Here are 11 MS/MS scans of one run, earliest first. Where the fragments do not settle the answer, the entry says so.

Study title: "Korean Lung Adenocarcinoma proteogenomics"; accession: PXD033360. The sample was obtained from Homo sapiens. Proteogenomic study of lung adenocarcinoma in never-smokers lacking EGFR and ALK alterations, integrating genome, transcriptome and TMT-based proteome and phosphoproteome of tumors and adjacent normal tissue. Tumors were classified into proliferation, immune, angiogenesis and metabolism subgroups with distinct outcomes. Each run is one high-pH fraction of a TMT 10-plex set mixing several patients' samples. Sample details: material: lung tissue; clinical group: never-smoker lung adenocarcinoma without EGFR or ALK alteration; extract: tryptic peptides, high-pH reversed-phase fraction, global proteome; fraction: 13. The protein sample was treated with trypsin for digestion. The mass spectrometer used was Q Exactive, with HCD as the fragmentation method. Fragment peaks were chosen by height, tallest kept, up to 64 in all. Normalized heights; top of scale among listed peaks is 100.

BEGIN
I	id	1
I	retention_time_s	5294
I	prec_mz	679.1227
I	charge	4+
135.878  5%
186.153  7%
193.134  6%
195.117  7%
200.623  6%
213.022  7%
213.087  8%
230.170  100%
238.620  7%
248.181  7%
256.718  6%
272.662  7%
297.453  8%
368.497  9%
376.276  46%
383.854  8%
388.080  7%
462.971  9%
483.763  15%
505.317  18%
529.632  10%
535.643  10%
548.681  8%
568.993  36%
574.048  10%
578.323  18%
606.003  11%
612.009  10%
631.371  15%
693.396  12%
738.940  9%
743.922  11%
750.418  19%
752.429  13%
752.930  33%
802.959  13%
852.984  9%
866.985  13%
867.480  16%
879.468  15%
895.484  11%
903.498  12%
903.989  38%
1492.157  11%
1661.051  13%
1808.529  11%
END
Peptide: [+229.1629]-K[+229.1629]TSNRSEIETQTEGSTEK[+229.1629] selected as M+1
Certainty: 0.99
Backbone bonds with an ion: 9 of 17
Protein match: Optineurin (OPTN, Q96CV9)
Residues: 267-284
Measured neutral mass: 2712.462 Da (M+1 peak)
Ions assigned:
230.17  tag ion
376.28  y1
752.93  b9++ 13C
750.42  y5
505.32  y2
578.32  b11+++
867.48  b11++ 13C
879.47  y6
631.37  b7++
866.99  b11++
752.43  b9++
802.96  b10++
693.40  y4
743.92  b9-NH3++
612.01  b12+++
535.64  b10+++

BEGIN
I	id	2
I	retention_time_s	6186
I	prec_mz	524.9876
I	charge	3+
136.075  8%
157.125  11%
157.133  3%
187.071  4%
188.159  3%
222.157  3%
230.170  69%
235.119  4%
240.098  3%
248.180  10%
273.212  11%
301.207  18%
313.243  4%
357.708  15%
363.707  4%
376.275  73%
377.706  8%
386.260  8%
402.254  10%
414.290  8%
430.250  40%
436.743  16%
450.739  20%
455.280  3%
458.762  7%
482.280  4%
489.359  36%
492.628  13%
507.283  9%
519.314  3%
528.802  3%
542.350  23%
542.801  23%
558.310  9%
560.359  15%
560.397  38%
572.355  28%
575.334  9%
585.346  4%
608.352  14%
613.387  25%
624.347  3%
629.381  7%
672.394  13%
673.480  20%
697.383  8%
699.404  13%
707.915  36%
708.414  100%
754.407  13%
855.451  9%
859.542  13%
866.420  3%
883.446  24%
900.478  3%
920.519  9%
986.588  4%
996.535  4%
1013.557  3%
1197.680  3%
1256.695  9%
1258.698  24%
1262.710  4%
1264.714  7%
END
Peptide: [+229.1629]-AEQRGELAIK[+229.1629]
Certainty: 0.65
Other contenders: [+229.1629]-AEQRGELALK[+229.1629] (0.30)
These differ only by I and L, which have the same mass.
Measured neutral mass: 1571.941 Da
Ions assigned for the first candidate:
376.28  y1
230.17  tag ion
430.25  b2
560.40  y3
489.36  y2
572.36  y8++
883.45  b6-NH3
542.80  b8++
450.74  b6++
673.48  y4
301.21  b1
357.71  b4++
859.54  y6
754.41  b5-NH3
273.21  a1
402.25  a2
558.31  b3
507.28  b7++
697.38  b4-NH3
377.71  b5-NH3++
996.54  b7-NH3
187.07  int(GE)
1197.68  b9
1013.56  b7
519.31  parent-NH3+++
900.48  b6

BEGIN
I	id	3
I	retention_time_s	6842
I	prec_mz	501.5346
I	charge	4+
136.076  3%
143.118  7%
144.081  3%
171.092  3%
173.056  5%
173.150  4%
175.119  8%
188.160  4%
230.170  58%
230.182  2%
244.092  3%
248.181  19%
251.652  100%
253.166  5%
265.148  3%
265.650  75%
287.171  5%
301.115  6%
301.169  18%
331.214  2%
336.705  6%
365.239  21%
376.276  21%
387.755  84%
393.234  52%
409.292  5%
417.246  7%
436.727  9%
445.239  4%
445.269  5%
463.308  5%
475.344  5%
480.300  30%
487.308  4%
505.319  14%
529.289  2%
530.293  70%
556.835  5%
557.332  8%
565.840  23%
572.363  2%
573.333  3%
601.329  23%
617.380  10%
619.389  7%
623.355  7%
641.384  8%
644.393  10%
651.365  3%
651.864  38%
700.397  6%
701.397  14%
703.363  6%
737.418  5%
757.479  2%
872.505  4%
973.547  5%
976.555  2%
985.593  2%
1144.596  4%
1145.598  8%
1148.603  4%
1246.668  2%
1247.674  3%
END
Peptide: [+229.1629]-YHAVGDQLDLREK[+229.1629] selected as M+1
Certainty: 0.99
Backbone bonds with an ion: 11 of 12
Protein match: Envoplakin (EVPL, Q92817)
Residues: 731-743
Measured neutral mass: 2002.109 Da (M+1 peak)
Ions assigned:
387.76  y4++
265.65  b2++
530.29  b2
230.17  tag ion
393.23  b1
651.86  y9++
565.84  y7++
601.33  b3
376.28  y1
365.24  a1
301.17  b3++
505.32  y2
701.40  y10++
644.39  y3-NH3
436.73  b6++
557.33  y7-NH3++
623.36  y8++
301.12  int(GDQ)
700.40  b4
556.84  y7-H2O++
253.17  y2++
445.27  y5++
173.06  int(GD)
872.51  y5-NH3
487.31  y2-H2O
573.33  a3
136.08  Imm-Y
244.09  int(DQ)
757.48  y4-NH3
331.21  y3++
985.59  y6-NH3

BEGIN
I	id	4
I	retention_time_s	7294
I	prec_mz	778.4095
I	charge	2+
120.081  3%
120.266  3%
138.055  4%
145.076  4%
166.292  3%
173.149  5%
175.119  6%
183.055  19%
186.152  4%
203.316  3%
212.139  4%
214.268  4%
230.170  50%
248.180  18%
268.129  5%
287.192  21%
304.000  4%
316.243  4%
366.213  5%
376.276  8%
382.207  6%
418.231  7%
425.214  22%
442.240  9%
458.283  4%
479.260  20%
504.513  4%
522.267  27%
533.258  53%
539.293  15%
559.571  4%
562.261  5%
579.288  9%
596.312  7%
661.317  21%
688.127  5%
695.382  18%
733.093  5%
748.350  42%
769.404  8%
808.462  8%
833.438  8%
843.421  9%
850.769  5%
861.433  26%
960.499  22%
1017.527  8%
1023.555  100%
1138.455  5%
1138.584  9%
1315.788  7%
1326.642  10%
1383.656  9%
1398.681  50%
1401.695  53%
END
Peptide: [+229.1629]-GMDGASIVGPP[+15.9949]GPR
Certainty: 0.70
Other contenders: anything else (0.30)
Measured neutral mass: 1554.804 Da
Ions assigned:
1023.56  y11
533.26  b3
230.17  tag ion
748.35  b6
522.27  y5-NH3
861.43  b7
960.50  b8
425.21  y4-NH3
661.32  b5
287.19  b1
695.38  y7
539.29  y5
843.42  b7-H2O
1138.58  y12
579.29  y6-NH3
442.24  y4
833.44  a7
808.46  y8
1017.53  b9
769.40  parent-H2O++
418.23  b2
596.31  y6
175.12  y1
268.13  int(GPP[+15.9949])

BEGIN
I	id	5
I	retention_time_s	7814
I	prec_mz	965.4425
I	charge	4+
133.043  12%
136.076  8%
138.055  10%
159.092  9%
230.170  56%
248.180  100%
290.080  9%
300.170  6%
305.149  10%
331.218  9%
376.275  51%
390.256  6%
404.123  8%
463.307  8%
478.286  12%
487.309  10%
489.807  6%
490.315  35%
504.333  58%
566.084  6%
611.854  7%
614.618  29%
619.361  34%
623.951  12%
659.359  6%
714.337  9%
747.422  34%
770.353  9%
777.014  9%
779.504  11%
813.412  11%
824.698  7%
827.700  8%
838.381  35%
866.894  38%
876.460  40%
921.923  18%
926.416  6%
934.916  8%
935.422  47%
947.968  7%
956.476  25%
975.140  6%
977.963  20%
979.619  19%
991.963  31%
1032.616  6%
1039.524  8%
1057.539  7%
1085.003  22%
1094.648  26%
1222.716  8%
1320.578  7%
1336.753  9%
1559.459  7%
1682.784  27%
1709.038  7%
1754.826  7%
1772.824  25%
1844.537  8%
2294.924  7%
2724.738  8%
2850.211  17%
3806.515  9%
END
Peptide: [+229.1629]-TFYSC[+57.0215]TTEGRQDGHLWC[+57.0215]STTSNYEQDQK[+229.1629] selected as M+1
Certainty: 0.85
Other contenders: [+229.1629]-TFYSC[+57.0215]TTEGRQDGHLWC[+57.0215]STTSN[+0.9840]YEQDQK[+229.1629] (0.10)
Either deamidation, or the instrument picked a heavier isotope.
Backbone bonds with an ion: 14 of 27
Protein match: Fibronectin (FN1, P02751)
Residues: 370-397
Measured neutral mass: 3857.741 Da (M+1 peak)
Ions assigned for the first candidate:
504.33  y2
230.17  tag ion
376.28  y1
935.42  b14++
876.46  y5
866.89  b13++
838.38  b12++
747.42  y4
619.36  y3
991.96  b15++
1085.00  b16++
478.29  b2
623.95  b14+++
133.04  Imm-C(cam)
487.31  y2-NH3
331.22  b1
777.01  b17+++
159.09  Imm-W
1039.52  y6
136.08  Imm-Y
926.42  b14-H2O++
300.17  int(LW)

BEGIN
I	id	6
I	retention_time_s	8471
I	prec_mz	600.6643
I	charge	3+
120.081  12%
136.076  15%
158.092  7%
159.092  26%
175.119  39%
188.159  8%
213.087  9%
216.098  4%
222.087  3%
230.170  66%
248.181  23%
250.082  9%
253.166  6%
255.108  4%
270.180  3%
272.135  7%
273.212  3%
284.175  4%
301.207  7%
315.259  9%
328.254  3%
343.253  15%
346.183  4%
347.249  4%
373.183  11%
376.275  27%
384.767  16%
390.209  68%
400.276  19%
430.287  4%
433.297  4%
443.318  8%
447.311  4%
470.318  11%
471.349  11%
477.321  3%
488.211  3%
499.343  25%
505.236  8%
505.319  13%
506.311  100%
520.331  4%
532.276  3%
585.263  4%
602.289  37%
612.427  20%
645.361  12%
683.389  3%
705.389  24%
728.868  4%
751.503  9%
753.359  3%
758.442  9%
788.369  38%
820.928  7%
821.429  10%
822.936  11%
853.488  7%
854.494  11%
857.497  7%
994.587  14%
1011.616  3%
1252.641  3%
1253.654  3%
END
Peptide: [+229.1629]-LGVLRQDWPDTNR selected as M+1
Certainty: 0.99
Backbone bonds with an ion: 10 of 12
Protein match: [F-actin]-monooxygenase MICAL1 (MICAL1, Q8TDZ2)
Residues: 306-318
Measured neutral mass: 1798.971 Da (M+1 peak)
Ions assigned:
506.31  b7++
390.21  y3
230.17  tag ion
175.12  y1
788.37  y6
602.29  y5
159.09  Imm-W
499.34  b3
705.39  b10++
612.43  b4
400.28  b2
384.77  b5++
343.25  b1
994.59  b7-NH3
373.18  y3-NH3
471.35  a3
315.26  a1
213.09  int(PD)
751.50  b5-NH3
505.24  y4
158.09  y1-NH3
272.14  y2-NH3
216.10  int(TN)
585.26  y5-NH3
728.87  y12++
270.18  int(GVL)
1011.62  b7
488.21  y4-NH3

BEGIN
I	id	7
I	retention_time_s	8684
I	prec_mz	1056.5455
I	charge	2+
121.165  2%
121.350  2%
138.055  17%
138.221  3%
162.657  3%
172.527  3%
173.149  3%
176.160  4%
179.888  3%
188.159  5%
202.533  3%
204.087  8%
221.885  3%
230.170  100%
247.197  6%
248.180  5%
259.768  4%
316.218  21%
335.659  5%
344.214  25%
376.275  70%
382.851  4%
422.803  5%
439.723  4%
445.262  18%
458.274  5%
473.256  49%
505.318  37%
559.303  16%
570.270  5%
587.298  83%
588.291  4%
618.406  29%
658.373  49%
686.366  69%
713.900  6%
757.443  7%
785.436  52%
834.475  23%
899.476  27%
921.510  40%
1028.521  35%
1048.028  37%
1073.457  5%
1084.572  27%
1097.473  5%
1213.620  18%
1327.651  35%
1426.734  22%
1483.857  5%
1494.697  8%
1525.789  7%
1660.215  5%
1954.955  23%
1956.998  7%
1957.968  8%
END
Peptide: [+229.1629]-NENVVNEYSSELEK[+229.1629]
Certainty: 0.99
Backbone bonds with an ion: 12 of 13
Protein match: Fibrinogen beta chain (FGB, P02675)
Residues: 165-178
Measured neutral mass: 2111.076 Da
Ions assigned:
230.17  tag ion
587.30  b3
376.28  y1
686.37  b4
785.44  b5
658.37  a4
473.26  b2
921.51  y6
1048.03  parent-NH3++
505.32  y2
1327.65  y9
1028.52  b7
618.41  y3
899.48  b6
1084.57  y7
344.21  b1
834.48  y5
1426.73  y10
316.22  a1
1213.62  y8
445.26  a2
559.30  a3
1494.70  b11
757.44  a5
1525.79  y11
570.27  b3-NH3

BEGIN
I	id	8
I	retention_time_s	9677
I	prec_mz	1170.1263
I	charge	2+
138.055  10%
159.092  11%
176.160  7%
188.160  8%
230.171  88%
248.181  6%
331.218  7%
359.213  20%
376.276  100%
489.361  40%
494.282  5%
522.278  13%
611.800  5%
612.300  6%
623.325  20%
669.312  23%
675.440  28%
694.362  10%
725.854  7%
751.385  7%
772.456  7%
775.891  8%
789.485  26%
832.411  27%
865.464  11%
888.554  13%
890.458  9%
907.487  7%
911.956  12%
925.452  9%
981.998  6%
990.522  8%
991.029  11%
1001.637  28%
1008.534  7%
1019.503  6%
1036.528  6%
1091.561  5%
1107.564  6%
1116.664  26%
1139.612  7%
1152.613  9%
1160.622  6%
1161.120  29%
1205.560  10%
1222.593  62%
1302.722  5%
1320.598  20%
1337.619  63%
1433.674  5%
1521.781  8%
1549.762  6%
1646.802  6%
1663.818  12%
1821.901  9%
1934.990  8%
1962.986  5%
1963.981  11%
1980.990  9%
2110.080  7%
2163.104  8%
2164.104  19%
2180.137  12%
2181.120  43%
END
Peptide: [+229.1629]-EYTAGREADDIVNWLK[+229.1629] selected as M+1
Certainty: 0.99
Backbone bonds with an ion: 15 of 15
Protein match: Protein disulfide-isomerase (P4HB, P07237)
Residues: 115-130
Measured neutral mass: 2338.238 Da (M+1 peak)
Ions assigned:
376.28  y1
230.17  tag ion
1337.62  b10
1222.59  b9
489.36  y2
1161.12  parent-NH3++
675.44  y3
1001.64  y6
832.41  b13++
1116.66  y7
789.49  y4
669.31  b10++
1320.60  b10-NH3
623.33  b3
359.21  b1
522.28  b2
888.55  y5
1663.82  b13
159.09  Imm-W
1963.98  b15 13C
991.03  y15++ 13C
1205.56  b9-NH3
694.36  b4
925.45  b14++
890.46  b6-NH3
990.52  y15++
1934.99  a15
1521.78  a12
772.46  y4-NH3
331.22  a1
907.49  b6
751.39  b5
725.85  b11++
1008.53  a7
612.30  b9++ 13C
1646.80  b13-NH3
982.00  b15++
1107.56  b8
1549.76  b12
1160.62  parent-H2O++
1036.53  b7
1019.50  b7-NH3
1962.99  b15
494.28  a2
611.80  b9++
1302.72  y9
1433.67  b11-NH3

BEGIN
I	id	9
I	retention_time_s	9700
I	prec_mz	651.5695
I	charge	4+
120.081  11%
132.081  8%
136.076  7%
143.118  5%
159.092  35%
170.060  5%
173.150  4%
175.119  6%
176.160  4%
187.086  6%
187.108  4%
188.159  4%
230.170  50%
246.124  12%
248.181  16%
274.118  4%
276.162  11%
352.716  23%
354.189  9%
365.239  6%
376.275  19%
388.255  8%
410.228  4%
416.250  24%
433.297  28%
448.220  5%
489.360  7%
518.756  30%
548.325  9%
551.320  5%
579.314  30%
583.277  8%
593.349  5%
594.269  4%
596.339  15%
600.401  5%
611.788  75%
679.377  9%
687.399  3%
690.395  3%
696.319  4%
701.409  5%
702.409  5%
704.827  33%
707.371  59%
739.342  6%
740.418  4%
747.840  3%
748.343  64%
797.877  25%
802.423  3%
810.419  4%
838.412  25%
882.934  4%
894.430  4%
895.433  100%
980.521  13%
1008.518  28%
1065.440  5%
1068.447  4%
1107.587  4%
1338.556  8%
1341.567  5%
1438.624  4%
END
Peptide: [+229.1629]-WYQMGIVSWGEGC[+57.0215]DRDGK[+229.1629] selected as M+1
Certainty: 0.99
Backbone bonds with an ion: 16 of 17
Measured neutral mass: 2602.249 Da (M+1 peak)
Ions assigned:
895.43  b5
611.79  y9++
748.34  y11++
707.37  b3
230.17  tag ion
159.09  Imm-W
704.83  y10++
579.31  b2
518.76  y7++
1008.52  b6
433.30  y2
838.41  b4
797.88  y12++
416.25  b1
352.72  y4++
376.28  y1
980.52  a6
246.12  int(SW-CO)
548.33  y3
679.38  a3
583.28  y8++
388.26  a1
136.08  Imm-Y
739.34  y11-H2O++
551.32  a2
274.12  int(SW)
882.93  y14++
187.11  int(VS)
810.42  a4
410.23  y5++
1107.59  b7
696.32  y10-NH3++
802.42  y5-NH3
687.40  y4-NH3

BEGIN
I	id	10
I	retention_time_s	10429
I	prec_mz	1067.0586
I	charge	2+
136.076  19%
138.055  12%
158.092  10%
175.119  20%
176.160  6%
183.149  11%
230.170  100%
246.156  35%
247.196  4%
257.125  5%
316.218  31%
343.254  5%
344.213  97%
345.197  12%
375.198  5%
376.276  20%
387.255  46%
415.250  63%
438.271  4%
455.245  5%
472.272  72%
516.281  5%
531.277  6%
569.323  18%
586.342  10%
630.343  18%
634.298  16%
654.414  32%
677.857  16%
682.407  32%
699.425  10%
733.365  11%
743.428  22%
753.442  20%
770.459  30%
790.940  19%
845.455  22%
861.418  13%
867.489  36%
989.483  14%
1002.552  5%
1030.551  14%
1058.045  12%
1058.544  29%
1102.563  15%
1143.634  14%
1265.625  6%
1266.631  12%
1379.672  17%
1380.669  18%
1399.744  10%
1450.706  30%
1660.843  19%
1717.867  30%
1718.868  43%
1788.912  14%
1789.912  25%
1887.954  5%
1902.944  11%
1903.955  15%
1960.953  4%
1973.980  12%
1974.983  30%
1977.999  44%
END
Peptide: [+229.1629]-NAGPIANYLQQVMQEAR selected as M+1
Certainty: 0.99
Backbone bonds with an ion: 15 of 16
Protein match: Schlafen family member 5 (SLFN5, Q08AF3)
Residues: 714-730
Measured neutral mass: 2132.103 Da (M+1 peak)
Ions assigned:
230.17  tag ion
344.21  b1
472.27  b3
415.25  b2
387.26  a2
1718.87  y15 13C
867.49  b7
246.16  y2
682.41  b5
654.41  a5
316.22  a1
1717.87  y15
1450.71  y12
1058.54  parent-NH3++ 13C
1789.91  y16 13C
175.12  y1
753.44  b6
1660.84  y14
136.08  Imm-Y
1380.67  y11 13C
569.32  b4
1379.67  y11
634.30  y5
1102.56  y9
989.48  y8
1030.55  b8
1143.63  b9
1788.91  y16
861.42  y7
1266.63  y10 13C
1058.05  parent-NH3++
733.37  y6
1399.74  b11
158.09  y1-NH3
1265.63  y10
455.25  b3-NH3
257.13  int(QQ)
1002.55  a8
375.20  y3

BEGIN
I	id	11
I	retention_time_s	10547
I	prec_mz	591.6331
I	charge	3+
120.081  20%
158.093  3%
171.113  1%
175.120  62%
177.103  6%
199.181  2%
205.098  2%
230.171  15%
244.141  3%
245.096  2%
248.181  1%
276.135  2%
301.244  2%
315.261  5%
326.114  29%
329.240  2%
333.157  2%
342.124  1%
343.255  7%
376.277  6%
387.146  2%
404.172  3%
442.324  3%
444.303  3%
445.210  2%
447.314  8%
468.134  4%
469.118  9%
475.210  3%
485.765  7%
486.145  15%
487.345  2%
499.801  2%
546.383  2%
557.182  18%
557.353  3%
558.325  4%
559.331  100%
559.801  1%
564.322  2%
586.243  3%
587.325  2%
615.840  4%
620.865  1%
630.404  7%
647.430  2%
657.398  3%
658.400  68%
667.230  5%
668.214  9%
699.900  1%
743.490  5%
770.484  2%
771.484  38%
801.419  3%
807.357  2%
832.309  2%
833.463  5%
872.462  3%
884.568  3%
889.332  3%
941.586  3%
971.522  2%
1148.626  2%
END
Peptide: [+229.1629]-ITDVIIGFQAC[+57.0215]C[+47.9847]R
Certainty: 0.90
Backbone bonds with an ion: 11 of 12
Protein match: Myosin-9 (MYH9, P35579)
Residues: 779-791
Measured neutral mass: 1771.877 Da
Ions assigned:
559.33  b3
658.40  b4
175.12  y1
771.48  b5
326.11  y2
120.08  Imm-F
557.18  y4
230.17  tag ion
486.15  y3
668.21  y5-NH3
469.12  y3-NH3
630.40  a4
343.26  b1
177.10  int(GF-CO)
315.26  a1
743.49  a5
468.13  y3-H2O
941.59  b7
444.30  b2
158.09  y1-NH3
889.33  y7
884.57  b6
205.10  int(GF)
333.16  int(GFQ)
832.31  y6
276.14  int(FQ)
171.11  int(IG)